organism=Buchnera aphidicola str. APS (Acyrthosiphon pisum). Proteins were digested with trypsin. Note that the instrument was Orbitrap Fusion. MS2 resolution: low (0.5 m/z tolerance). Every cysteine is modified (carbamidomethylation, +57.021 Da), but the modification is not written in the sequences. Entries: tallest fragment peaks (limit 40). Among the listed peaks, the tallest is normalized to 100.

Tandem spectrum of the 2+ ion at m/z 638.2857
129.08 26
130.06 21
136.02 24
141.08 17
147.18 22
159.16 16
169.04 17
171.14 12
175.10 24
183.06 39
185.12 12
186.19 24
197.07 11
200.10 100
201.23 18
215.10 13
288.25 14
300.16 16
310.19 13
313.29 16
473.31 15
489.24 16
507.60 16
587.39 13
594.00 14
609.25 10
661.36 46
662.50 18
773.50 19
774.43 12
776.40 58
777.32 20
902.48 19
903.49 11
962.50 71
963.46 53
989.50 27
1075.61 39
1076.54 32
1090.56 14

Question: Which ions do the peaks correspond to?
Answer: y1-H2O (129.08), immonium Y (136.02), y1 (147.18), immonium W (159.16), b2-NH3 (169.04), b2 (186.19), y2 (310.19), y3 (473.31), y4 (587.39), y9-H2O²⁺ (594.00), a6 (661.36), y5 (773.50), y5+i (774.43), y6 (902.48), y6+i (903.49), y7 (989.50), y8 (1090.56)

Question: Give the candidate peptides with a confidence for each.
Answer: ANTSEWNYYK 0.99

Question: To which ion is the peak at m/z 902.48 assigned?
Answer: m/z 902.48, ion y6, the last 6 residues (EWNYYK), charge 1+.

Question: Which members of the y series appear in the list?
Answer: y1, y2, y3, y4, y5, y6, y7 and y8.

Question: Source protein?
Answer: Bifunctional aspartokinase/homoserine dehydrogenase (thrA, P57290), residues 582 to 591.

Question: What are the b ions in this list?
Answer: b2.